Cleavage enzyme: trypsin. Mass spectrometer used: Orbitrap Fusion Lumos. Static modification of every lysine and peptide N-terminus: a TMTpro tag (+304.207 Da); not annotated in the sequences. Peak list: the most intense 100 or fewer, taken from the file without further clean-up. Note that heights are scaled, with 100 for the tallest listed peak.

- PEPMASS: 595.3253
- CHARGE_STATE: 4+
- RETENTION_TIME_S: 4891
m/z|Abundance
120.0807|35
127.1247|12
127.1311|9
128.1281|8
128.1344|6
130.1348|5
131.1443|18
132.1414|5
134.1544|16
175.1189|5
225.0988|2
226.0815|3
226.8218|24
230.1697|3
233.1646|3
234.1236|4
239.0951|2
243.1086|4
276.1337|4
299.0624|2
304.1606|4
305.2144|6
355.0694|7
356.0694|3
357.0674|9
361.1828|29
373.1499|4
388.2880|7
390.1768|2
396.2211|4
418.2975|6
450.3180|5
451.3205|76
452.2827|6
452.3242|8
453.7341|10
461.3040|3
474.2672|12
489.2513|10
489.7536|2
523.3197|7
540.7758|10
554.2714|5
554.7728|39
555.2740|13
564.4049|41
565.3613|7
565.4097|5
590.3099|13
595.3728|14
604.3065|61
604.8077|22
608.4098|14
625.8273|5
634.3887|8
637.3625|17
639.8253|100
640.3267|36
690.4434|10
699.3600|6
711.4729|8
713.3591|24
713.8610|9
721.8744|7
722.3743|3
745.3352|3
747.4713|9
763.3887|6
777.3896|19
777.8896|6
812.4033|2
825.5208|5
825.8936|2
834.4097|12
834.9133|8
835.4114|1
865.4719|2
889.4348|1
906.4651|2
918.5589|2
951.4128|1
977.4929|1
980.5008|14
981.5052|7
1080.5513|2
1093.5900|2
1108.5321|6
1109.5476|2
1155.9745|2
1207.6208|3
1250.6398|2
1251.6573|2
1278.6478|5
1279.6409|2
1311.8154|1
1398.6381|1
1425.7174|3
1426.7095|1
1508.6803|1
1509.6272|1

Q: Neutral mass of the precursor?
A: 2377.272 Da, obtained as 4 × (m/z − 1.00728).

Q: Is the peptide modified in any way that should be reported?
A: Negative.

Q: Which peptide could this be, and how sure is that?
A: SRQDDAMVAFQNFIK
Estimated probability: 0.99

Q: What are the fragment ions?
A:
120.08	imm(F)
127.12	tag reporter
127.13	tag reporter
128.13	tag reporter
128.13	tag reporter
130.13	tag reporter
131.14	tag reporter
132.14	tag reporter
134.15	tag reporter
243.11	internal QN
276.13	internal FQ
305.21	tag ion
390.18	internal FQN
396.22	b4(2+)
451.32	y1
452.32	y1 iso1
453.73	b5(2+)
489.25	b6(2+)
489.75	b6(2+) iso1
554.77	b7(2+)
555.27	b7(2+) iso1
564.40	y2
565.41	y2 iso1
604.31	b8(2+)
604.81	b8(2+) iso1
639.83	b9(2+)
640.33	b9(2+) iso1
711.47	y3
713.36	b10(2+)
713.86	b10(2+) iso1
777.39	b11(2+)
777.89	b11(2+) iso1
825.52	y4
825.89	b12-NH3(2+)
834.41	b12(2+)
834.91	b12(2+) iso1
835.41	b12(2+) iso2
889.43	b5-NH3
906.47	b5
977.49	b6
1108.53	b7
1278.65	b9
1279.64	b9 iso1
1425.72	b10
1426.71	b10 iso1

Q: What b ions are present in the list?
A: b4, b5, b6, b7, b8, b9, b10, b11 and b12.

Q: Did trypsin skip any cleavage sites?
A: Missed cleavages: 1; C-terminal to R2.

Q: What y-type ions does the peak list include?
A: y1, y2, y3 and y4.